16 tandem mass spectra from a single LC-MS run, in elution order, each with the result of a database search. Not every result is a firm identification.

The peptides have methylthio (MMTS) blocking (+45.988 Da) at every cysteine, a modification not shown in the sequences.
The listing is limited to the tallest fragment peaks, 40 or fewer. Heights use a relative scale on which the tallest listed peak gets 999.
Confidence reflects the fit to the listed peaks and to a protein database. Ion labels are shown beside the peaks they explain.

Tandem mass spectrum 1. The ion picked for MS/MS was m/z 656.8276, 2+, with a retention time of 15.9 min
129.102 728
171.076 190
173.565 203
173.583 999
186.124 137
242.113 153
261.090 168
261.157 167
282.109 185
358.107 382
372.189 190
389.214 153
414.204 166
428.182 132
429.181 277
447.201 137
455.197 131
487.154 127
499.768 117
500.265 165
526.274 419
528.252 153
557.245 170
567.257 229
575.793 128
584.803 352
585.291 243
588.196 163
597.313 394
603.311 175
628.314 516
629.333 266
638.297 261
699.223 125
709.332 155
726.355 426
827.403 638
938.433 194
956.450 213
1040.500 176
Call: not identified

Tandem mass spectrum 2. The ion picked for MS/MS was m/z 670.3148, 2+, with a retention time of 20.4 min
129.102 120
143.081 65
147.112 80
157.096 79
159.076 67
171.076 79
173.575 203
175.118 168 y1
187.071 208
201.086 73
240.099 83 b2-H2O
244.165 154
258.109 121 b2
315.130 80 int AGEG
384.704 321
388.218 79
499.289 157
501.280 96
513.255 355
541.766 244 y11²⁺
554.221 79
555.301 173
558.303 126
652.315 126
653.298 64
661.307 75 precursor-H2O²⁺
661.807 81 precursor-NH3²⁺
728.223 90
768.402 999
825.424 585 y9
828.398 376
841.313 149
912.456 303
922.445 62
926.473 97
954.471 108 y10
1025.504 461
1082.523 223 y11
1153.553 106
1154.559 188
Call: QEQEAGEGAAPPR, probability 0.50 or QEQEGAEGAAPPR, probability 0.10 or something else, probability 0.40
These differ by one swap of neighbours.

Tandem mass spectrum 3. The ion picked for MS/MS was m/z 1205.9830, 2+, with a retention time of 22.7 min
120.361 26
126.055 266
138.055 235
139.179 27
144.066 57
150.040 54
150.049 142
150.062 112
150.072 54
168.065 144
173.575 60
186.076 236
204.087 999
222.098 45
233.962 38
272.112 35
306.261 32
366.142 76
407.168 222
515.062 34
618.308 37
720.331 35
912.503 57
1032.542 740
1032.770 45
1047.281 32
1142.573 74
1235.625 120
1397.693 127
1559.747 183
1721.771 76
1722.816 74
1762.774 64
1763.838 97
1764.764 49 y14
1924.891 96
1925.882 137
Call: SSDEPMTTYVVCNECGNRWK, probability 0.55 or something else, probability 0.45

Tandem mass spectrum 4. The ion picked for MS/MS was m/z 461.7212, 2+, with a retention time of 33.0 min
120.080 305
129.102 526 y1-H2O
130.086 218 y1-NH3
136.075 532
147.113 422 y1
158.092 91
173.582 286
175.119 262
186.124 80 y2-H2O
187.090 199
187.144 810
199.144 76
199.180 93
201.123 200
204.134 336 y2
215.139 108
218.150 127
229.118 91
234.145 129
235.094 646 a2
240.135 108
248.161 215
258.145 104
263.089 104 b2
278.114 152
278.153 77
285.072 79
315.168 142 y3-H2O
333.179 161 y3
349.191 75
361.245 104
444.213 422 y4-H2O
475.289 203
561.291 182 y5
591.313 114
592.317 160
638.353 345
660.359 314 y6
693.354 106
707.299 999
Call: CIVVEEGK, probability 0.90
Calculated mass: 921.4300 Da | Species: Mus musculus

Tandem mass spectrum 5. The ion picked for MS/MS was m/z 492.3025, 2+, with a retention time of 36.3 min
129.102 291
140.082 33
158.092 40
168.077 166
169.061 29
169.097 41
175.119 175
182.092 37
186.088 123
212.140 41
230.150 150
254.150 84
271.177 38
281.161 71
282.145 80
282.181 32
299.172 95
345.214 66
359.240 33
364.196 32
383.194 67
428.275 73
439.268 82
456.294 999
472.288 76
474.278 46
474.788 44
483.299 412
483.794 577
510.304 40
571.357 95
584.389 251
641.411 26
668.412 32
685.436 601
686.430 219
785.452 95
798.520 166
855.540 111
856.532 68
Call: no confident match

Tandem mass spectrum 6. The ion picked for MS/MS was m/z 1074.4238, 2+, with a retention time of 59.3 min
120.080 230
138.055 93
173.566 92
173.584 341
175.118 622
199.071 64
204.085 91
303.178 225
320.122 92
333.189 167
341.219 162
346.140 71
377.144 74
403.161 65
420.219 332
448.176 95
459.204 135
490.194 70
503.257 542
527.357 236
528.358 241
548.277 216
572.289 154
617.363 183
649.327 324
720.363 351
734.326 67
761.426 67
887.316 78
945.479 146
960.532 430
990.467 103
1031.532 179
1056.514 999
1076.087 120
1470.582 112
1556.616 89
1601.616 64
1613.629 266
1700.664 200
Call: unknown

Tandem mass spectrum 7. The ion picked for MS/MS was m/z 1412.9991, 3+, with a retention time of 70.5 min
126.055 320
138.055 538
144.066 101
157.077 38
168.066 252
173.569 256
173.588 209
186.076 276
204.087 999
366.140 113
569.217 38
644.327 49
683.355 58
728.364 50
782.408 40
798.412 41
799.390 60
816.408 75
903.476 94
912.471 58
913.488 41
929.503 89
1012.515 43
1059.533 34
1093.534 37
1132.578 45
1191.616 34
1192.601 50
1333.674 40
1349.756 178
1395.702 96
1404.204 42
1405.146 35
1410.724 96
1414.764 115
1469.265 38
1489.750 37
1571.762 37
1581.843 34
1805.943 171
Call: no confident match

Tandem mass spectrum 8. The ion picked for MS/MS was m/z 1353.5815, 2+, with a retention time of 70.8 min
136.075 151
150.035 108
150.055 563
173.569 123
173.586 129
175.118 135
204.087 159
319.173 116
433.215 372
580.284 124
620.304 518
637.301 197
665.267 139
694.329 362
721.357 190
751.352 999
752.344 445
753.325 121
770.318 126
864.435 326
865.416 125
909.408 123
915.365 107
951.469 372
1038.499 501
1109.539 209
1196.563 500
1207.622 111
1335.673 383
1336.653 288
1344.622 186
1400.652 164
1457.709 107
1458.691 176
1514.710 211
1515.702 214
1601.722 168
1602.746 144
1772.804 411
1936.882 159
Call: unassigned
Some peaks fit a peptide that may have been co-isolated: GGGGSFGYSYGGGSGGGFSASSLGGGFGGGSR, charge 2, m/z 1353.08; its peaks: y1 175.118, y3 319.173, y5 433.215, y6 580.284, y7 637.301, y8 694.329, y9 751.352, y10 864.435, y11 951.469, y12 1038.499, y13 1109.539, y14 1196.563, y16 1400.652, y19 1601.722, y22 1772.804

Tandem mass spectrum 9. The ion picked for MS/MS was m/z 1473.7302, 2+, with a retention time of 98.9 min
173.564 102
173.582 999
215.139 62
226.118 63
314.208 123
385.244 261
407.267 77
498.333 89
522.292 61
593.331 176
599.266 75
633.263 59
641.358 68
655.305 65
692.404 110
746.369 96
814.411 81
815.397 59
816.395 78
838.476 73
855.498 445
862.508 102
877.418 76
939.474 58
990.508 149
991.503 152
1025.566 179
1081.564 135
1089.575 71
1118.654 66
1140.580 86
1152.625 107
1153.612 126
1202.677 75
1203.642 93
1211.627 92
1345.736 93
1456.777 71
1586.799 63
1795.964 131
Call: no confident match

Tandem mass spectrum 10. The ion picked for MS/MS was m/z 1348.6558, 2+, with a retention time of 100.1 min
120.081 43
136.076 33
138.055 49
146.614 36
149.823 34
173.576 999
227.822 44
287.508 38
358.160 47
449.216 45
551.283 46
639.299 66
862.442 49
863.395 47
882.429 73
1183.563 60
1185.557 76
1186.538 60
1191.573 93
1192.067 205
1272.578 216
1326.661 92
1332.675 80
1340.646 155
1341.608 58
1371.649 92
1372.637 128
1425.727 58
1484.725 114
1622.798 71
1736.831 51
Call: none found

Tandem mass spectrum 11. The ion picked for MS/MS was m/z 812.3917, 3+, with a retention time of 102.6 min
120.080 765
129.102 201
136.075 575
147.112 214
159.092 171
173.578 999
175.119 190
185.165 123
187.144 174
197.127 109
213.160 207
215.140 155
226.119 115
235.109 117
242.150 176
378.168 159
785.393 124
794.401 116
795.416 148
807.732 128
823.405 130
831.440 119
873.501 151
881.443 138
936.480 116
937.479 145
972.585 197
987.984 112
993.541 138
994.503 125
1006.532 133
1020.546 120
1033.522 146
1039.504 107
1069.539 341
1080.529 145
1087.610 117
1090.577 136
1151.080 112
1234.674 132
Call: no reliable match

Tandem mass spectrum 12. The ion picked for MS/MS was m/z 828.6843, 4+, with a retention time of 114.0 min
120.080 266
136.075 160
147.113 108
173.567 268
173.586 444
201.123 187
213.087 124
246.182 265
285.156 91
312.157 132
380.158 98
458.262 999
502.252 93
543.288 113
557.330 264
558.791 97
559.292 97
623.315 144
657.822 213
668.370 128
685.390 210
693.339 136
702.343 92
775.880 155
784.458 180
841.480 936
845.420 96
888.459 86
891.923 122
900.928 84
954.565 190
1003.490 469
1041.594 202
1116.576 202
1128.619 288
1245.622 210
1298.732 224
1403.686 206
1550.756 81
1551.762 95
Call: no peptide assigned
Some peaks fit a peptide that may have been co-isolated: ASLDRPFTDLESAFYSIVGLSSLGVQVPDVK, charge 4, m/z 828.43; its peaks: y1 147.113, y2 246.182, y4 458.262, b5 543.288, y5 557.330, y6 685.390, y7 784.458, y8 841.480, b8 888.459, y9 954.565, b9 1003.490, y10 1041.594, b10 1116.576, y11 1128.619, y13 1298.732, b13 1403.686, b14 1550.756

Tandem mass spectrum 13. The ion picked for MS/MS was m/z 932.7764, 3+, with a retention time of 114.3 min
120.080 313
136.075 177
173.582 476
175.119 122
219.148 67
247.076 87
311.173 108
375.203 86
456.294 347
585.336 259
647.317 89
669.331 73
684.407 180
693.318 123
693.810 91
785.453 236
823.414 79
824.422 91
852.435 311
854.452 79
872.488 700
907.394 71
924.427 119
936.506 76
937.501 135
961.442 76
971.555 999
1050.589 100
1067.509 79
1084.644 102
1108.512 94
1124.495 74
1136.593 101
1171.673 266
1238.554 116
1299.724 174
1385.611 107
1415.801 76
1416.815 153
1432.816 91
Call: no reliable match

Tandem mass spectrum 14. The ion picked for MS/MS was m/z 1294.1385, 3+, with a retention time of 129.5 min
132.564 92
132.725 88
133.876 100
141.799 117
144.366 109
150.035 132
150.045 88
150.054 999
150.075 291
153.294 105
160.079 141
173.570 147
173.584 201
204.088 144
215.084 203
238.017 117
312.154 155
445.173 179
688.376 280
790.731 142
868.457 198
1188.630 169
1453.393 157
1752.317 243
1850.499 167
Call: unidentified

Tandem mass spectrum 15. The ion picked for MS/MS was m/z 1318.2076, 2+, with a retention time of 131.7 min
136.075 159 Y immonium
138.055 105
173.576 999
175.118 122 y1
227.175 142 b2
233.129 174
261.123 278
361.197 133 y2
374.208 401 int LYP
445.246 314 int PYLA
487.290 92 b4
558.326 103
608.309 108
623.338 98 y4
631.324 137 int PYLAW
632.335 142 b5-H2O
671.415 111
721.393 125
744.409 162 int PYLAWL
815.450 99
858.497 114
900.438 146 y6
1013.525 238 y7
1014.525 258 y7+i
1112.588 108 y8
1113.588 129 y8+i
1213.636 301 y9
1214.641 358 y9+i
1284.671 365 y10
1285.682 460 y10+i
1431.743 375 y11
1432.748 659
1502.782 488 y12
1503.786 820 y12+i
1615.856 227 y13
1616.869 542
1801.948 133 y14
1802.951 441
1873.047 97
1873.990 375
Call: LLYPYLAWLAFATVLNYYVWR, probability 0.98
Calculated mass: 2634.4039 Da | Species: Mus musculus

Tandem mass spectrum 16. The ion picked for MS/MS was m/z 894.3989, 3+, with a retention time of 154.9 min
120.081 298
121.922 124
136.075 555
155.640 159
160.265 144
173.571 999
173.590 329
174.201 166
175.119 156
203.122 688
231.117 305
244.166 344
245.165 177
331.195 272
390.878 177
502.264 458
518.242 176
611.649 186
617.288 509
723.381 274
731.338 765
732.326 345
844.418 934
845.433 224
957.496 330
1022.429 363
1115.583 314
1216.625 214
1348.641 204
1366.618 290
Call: no peptide assigned

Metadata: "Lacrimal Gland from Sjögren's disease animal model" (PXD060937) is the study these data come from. Organism(s): Mus musculus. The study compares the lacrimal gland proteome of a mouse model of Sjögren's disease and aqueous-deficient dry eye with wild-type control mice. Lacrimal glands from 38-week-old male NOD-derived NOR/LtJ mice and age- and sex-matched BALB/c controls were analysed by label-free quantitative proteomics. Recorded for this sample: material: lacrimal gland; strain: NOR/LtJ (NOD-derived); health: Sjögren's disease model (dry eye); time: 38 weeks of age; extract: urea lysate, S-Trap tryptic digest. Peptides were generated by digestion with trypsin. The peptide ions were fragmented by HCD; the mass spectrometer was Orbitrap Fusion ETD.